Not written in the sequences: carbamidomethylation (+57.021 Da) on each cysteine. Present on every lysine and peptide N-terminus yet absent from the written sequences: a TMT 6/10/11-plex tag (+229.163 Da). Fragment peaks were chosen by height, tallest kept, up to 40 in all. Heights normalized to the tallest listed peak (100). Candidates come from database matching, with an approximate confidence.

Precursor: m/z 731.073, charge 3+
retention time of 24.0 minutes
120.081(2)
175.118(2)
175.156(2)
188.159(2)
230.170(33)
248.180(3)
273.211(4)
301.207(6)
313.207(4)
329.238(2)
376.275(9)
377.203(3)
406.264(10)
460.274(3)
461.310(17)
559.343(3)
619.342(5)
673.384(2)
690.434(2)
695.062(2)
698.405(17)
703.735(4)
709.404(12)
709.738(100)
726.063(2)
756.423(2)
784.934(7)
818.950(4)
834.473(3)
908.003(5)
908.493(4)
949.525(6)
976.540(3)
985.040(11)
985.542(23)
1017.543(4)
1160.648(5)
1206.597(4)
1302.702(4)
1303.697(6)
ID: M(+15.99)FVGGLSW(+31.99)DTSKK
ID confidence: more likely than not
Observed mass: 2190.197 Da
Assigned peaks:
ion	m/z
immonium F	120.08
tag ion	230.17
y1	376.28
b1	377.20
b2-CH4SO	460.27
y4^2	461.31
b3-CH4SO	559.34
y6-NH3^2	619.34
b5-CH4SO	673.38
precursor-CH4SO^3	709.74
y9^2	756.42
y10^2	784.93
y11^2	834.47
y12^2	908.00
b9-CH4SO	1206.60

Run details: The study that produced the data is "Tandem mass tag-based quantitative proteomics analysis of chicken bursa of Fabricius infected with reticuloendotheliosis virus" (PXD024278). Derived from Gallus gallus. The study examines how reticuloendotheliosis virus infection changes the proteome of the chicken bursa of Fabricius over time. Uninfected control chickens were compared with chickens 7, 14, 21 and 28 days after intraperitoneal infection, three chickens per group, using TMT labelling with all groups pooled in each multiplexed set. Experimental condition: strain: specific-pathogen-free chicken; material: bursa of Fabricius; fraction: 5. Proteins were cut into peptides with trypsin. The measurements used Q Exactive Plus as the mass spectrometer and HCD for fragmentation.